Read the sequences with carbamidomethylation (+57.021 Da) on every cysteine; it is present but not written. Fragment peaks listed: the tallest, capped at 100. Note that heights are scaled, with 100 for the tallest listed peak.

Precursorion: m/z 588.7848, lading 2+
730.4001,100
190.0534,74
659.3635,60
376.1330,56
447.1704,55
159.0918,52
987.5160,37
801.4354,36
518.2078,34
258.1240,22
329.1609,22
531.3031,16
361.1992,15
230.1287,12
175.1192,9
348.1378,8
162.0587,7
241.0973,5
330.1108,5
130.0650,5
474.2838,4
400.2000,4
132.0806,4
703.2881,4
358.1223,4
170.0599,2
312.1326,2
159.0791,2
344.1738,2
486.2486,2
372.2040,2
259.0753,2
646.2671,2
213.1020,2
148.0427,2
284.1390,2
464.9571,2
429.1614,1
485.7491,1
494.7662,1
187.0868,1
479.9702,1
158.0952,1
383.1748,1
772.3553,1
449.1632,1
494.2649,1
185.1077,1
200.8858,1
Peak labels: 175.1192 [y1 +R] | 361.1992 [y2 +W] | 474.2838 [y3 +L] | 531.3031 [y4 +G] | 659.3635 [y6 +AG] | 730.4001 [y7 +A] | 801.4354 [y8 +A] | 987.5160 [y9 +W] | 494.2649 [y9²⁺] | 190.0534 [b1 +[Acetyl]-M[Oxidation]] | 376.1330 [b2 +W] | 447.1704 [b3 +A] | 518.2078 [b4 +A] | 646.2671 [b6 +AG] | 703.2881 [b7 +G] | 158.0952 [y1-NH3] | 344.1738 [y2-NH3] | 485.7491 [y9-NH3²⁺] | 312.1326 [b2-CH4SO] | 358.1223 [b2-H2O] | 383.1748 [b3-CH4SO] | 429.1614 [b3-H2O] | 162.0587 [a1] | 348.1378 [a2] | 230.1287 [internal-WA-CO] | 258.1240 [internal-WA] | 329.1609 [internal-WAA] | 400.2000 [internal-WAAA] | 159.0918 [Imm-W] | 494.7662 [y9²⁺ isotope]
Candidate sequences:
  [Acetyl]-M[Oxidation]WAAAGGLWR [99%]
Modified residues: acetylation on the N-terminus and oxidation on M1 | Calculated mass: 1175.5546 Da | Explained intensity: 94% | Bond coverage: 8 of 9 | Protein: Putative ribosome-binding factor A, mitochondrial (RBFA, Q8N0V3) | Position in protein: 1-10 | Organism: Homo sapiens | Measured neutral mass: 1175.555 Da | Residues the ladder does not order: A5-G6

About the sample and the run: The sample derives from Homo sapiens. Peptides were generated by digestion with trypsin. The peptide ions were fragmented by HCD.